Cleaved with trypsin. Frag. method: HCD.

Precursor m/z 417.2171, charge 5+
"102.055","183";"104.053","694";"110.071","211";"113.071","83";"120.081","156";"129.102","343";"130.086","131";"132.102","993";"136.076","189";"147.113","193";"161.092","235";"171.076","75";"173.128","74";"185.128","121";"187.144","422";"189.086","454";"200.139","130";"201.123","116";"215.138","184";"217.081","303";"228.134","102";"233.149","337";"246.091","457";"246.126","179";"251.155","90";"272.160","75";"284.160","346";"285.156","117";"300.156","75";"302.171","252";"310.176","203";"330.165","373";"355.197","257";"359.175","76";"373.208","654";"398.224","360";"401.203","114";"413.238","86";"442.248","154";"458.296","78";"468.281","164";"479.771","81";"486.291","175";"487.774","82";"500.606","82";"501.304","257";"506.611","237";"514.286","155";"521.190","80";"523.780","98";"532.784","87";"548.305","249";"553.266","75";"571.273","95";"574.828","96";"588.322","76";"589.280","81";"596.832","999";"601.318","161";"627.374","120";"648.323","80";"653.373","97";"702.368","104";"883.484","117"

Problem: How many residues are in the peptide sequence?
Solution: Peptide length = 17 residues.

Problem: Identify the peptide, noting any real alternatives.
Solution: MNIGMETLPHERLLHYK - near certain, 99%

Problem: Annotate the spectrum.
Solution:
102.055 → Imm-E
104.053 → Imm-M
110.071 → Imm-H
129.102 → y1-18
130.086 → y1-17
136.076 → Imm-Y
147.113 → y1
246.091 → b2
285.156 → NIG internal
310.176 → y2
359.175 → b3
398.224 → y9^3
548.305 → y8^2
588.322 → y9-17^2
596.832 → y9^2
653.373 → y10^2

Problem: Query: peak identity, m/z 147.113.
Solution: The peak at m/z 147.113 comes from y1, that is, the last residue (K), charge 1+.

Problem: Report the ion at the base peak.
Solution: At m/z 596.832 the ion is y9^2, which denotes the last 9 residues (PHERLLHYK), charge 2+.

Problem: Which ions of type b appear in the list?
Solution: b2 and b3.

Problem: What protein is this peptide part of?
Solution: Adhesion G protein-coupled receptor B3 (ADGRB3, O60242), residues 1328 to 1344.